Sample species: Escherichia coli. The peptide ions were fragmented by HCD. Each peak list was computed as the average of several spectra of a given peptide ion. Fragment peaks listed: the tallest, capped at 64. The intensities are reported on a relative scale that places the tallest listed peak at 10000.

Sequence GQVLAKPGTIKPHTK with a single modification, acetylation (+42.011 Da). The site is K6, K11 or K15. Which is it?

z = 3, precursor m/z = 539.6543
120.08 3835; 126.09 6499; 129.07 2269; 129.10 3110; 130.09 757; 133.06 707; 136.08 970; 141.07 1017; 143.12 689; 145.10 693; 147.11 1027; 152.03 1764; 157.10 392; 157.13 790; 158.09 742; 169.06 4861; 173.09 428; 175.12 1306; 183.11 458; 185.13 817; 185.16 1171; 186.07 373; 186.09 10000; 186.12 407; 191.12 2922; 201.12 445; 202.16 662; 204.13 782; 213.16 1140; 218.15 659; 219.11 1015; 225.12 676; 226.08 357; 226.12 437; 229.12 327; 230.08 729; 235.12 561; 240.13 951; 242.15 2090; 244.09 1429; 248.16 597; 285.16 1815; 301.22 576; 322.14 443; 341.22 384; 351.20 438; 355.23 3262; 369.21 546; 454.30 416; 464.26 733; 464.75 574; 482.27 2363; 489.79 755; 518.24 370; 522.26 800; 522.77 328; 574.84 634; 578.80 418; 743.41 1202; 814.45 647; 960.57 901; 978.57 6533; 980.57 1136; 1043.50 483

Result: site K6, GQVLAK(ac)PGTIKPHTK. A modification at K6 accounts for y9(2+) at 489.79 and y9 at 978.57, whereas one at K11 does not. A fit to y1 at 147.11, y4 at 482.27 and y9 at 978.57 is obtained with K6 and not with K15.

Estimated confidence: almost certain, 99%
Peak assignments: 147.11 = y1 +K, 248.16 = y2 +T, 482.27 = y4 +PH, 978.57 = y9, 489.79 = y9(2+), 574.84 = y10(2+) +K(ac), 186.09 = b2 +GQ, 285.16 = b3 +V, 129.10 = y1-18, 130.09 = y1-17, 464.26 = y4-18, 960.57 = y9-18, 169.06 = b2-17, 158.09 = a2, 341.22 = QVL internal, 355.23 = LAK(ac) internal, 369.21 = PGTI internal, 454.30 = VLAK(ac) internal, 126.09 = K(ac)-17 immonium, 143.12 = K(ac) immonium